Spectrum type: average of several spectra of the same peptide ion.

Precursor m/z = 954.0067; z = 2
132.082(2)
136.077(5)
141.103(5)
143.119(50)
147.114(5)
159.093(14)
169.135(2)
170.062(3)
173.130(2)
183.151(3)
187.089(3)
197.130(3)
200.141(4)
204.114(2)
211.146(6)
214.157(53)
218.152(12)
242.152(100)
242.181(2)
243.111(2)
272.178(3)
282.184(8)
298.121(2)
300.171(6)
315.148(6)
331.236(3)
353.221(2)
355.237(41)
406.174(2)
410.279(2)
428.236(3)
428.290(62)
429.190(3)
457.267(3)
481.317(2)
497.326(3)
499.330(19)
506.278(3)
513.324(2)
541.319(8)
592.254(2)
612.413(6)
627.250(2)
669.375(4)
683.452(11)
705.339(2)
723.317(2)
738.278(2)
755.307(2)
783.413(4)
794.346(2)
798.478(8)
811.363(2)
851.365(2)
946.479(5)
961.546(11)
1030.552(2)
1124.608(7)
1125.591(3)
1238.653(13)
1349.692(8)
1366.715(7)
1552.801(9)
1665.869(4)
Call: [+57.0215]-LALWQNYYDALAPLAK
Confidence in the match: almost certain, 99%
PTMs: carbamidomethylation on the N-terminus | Elemental formula: C91H135N21O24 | Calculated mass: 1905.9989 Da | Matched intensity: 90% | Bonds covered: 14 of 15
Peak annotations: 136.077: immonium Y, 143.119: a1, 147.114: y1, 159.093: immonium W, 183.151: PL-CO internal, 200.141: y2-H2O, 211.146: PL internal, 214.157: a2, 218.152: y2, 242.152: b2, 243.111: QN internal, 272.178: LW-CO internal, 282.184: LAP internal, 300.171: LW internal, 315.148: WQ internal, 331.236: y3, 353.221: ALAP internal, 355.237: b3, 406.174: QNY internal, 410.279: y4-H2O, 428.236: LWQ internal, 428.290: y4, 429.190: WQN internal, 499.330: y5, 513.324: a4, 541.319: b4, 592.254: WQNY internal, 612.413: y6, 669.375: b5, 683.452: y7, 798.478: y8, 946.479: b7, 961.546: y9, 1124.608: y10, 1238.653: y11, 1349.692: y12-NH3, 1366.715: y12, 1552.801: y13, 1665.869: y14

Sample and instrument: This one is from Escherichia coli. The spectra were recorded with HCD fragmentation.